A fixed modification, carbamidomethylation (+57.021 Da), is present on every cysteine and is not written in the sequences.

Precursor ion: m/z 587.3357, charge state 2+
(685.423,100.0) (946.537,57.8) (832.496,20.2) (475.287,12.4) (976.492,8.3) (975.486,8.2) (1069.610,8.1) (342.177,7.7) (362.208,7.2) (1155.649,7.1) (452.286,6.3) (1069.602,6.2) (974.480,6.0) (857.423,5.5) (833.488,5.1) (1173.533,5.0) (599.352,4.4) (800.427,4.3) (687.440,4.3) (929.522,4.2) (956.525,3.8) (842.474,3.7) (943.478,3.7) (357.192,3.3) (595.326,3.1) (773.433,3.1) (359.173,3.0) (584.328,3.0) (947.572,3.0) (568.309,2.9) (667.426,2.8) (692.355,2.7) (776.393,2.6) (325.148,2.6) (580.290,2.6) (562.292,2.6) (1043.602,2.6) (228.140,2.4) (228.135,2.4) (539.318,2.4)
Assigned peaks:
362.208	y3
475.287	y4
685.423	y6
832.496	y7
946.537	y8
228.135	b2
342.177	b3
667.426	y6-H2O
929.522	y8-NH3
325.148	b3-NH3
359.173	int(NFP)
452.286	int(PLLQ)
539.318	int(PLLQS)
Peptide call: NINFPLLQSK
Estimated confidence: very strong, 99%
Calculated monoisotopic mass: 1172.6554 Da | Precursor error: +1.3 ppm | Cleavages seen: 5 of 9 | Source protein: Uncharacterized protein (D1632_16810, A0A3M7L930) | Protein positions: 72-81 | Precursor neutral mass: 1172.657 Da

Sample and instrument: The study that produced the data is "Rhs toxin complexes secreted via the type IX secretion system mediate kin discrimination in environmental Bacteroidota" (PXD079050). Species sampled: Chryseobacterium nematophagum. Recorded for this sample: material: culture supernatant (secreted proteins); time: overnight culture; extract: TCA precipitation. Digestion protease: trypsin. The mass spectrometer used for acquisition was timsTOF HT.